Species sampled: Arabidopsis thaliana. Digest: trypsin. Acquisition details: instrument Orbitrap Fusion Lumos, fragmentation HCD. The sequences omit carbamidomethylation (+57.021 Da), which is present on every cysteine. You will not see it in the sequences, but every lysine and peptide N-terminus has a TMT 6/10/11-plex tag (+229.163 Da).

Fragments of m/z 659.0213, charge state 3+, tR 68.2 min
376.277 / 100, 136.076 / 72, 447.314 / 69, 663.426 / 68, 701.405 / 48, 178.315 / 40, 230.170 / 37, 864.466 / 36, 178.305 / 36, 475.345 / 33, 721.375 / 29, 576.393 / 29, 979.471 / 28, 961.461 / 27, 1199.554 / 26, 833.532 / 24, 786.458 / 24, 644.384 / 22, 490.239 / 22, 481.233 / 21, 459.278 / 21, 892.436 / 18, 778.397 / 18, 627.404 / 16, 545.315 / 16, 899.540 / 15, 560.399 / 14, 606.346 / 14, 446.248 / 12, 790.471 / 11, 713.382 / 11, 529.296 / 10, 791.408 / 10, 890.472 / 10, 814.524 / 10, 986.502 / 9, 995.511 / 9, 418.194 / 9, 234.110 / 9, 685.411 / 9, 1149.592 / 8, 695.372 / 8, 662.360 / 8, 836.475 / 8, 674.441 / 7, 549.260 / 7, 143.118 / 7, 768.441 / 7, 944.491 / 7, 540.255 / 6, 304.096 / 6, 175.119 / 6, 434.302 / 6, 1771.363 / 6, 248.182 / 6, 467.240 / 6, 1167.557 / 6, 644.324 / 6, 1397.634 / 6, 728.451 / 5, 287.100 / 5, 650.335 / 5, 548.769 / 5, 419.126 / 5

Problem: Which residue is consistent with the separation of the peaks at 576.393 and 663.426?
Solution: A gap of 87.033 fits serine (S), residue mass 87.032.

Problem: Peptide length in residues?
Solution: It contains 15 residues.

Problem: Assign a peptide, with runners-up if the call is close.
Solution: SAAFDGNSYGISTVK (99%)

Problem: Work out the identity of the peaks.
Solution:
136.076 → Y immonium
230.170 → tag ion
287.100 → int DGN
376.277 → y1
459.278 → b3
475.345 → y2
576.393 → y3
606.346 → b4
663.426 → y4
721.375 → b5
778.397 → b6
833.532 → y6
892.436 → b7
961.461 → b8-18
979.471 → b8
1199.554 → b10

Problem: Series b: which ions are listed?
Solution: b3, b4, b5, b6, b7, b8 and b10.

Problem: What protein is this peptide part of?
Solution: Glycerophosphodiester phosphodiesterase GDPDL4 (GDPDL4, Q9FJ62), residues 153 to 167 (other genes whose proteins hold it: 3).